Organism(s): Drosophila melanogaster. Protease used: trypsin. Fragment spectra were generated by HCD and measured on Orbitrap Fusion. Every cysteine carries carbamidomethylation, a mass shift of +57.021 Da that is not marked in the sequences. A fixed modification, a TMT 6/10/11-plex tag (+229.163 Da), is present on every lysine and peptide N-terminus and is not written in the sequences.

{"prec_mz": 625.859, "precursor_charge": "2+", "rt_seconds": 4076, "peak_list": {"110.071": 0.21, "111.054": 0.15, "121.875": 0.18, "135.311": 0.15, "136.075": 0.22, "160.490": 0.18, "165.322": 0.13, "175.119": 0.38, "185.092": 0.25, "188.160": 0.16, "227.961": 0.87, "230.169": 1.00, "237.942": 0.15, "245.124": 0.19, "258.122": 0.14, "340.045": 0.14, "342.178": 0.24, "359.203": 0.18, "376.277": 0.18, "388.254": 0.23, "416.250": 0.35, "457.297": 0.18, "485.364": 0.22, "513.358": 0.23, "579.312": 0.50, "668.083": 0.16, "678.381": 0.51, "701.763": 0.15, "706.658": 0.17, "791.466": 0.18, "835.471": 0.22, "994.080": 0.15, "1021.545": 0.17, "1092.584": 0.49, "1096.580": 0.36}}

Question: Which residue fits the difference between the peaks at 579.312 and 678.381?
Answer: Observed difference: 99.069. Matching residue: valine (V). Residue mass: 99.068.

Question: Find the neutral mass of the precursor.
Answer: Computed: 1249.703 Da. Method: (m/z − 1.00728) × 2.

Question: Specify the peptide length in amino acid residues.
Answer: 8 residues.

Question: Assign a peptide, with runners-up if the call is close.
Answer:
#1 WYVITPSR (99%)

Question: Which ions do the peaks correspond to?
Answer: 175.119 [y1+]; 359.203 [y3+]; 835.471 [y7+]; 416.250 [b1+]; 579.312 [b2+]; 678.381 [b3+]; 791.466 [b4+]; 245.124 [y2-NH3+]; 342.178 [y3-NH3+]; 388.254 [a1+]; 136.075 [Y immonium]; 230.169 [tag ion]

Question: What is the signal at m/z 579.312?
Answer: m/z 579.312 = b2+; the first 2 residues (WY), charge 1+.

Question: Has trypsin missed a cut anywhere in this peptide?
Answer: No missed sites.